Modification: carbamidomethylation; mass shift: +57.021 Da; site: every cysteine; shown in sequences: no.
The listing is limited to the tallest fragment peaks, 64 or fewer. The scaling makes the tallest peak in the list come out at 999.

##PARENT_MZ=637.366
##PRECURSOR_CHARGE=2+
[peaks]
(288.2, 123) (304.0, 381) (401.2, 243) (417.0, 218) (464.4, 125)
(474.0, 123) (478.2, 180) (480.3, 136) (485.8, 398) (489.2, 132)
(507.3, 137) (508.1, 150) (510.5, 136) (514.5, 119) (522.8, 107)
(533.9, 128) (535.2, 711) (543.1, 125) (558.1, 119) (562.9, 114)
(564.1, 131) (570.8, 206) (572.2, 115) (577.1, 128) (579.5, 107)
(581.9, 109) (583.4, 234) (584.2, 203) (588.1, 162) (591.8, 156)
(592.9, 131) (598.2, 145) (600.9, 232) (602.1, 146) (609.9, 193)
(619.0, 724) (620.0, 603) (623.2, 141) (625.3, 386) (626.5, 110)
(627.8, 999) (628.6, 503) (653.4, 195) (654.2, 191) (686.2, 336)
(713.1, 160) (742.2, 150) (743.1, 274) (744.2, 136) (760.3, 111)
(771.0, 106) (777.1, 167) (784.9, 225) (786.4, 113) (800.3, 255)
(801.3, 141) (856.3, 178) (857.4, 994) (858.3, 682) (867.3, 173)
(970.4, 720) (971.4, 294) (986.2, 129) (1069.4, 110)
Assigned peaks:
y3 +LLR: 401.2
y6 +N[Deamidated]GI: 686.2
y7 +N: 800.3
y8 +G: 857.4
y9 +L: 970.4
y9++: 485.8
y10 +V: 1069.4
y10++: 535.2
b3 +GFV: 304.0
b4 +L: 417.0
b5 +G: 474.0
b6 +N: 588.1
b8 +N[Deamidated]G: 760.3
b8-H2O: 742.2
b8-NH3: 743.1
b9-NH3: 856.3
b8-NH3 isotope: 744.2
y7 isotope: 801.3
y8 isotope: 858.3
y9 isotope: 971.4
Candidates, best first:
  GFVLGNN[Deamidated]GILLR - 70%
  GFVLGN[Deamidated]NGILLR - 10%
Measured neutral mass: 1272.717 Da

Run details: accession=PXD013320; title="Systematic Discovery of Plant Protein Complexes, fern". Organism of origin: Ceratopteris richardii. Sample details: run type: fraction series; material: frond extract; extract: native extract, size exclusion chromatography. Peptides were produced with trypsin as the protease. The mass spectrometer used for acquisition was Orbitrap Fusion. Fragments were measured at unit resolution, so match them within 0.5 m/z.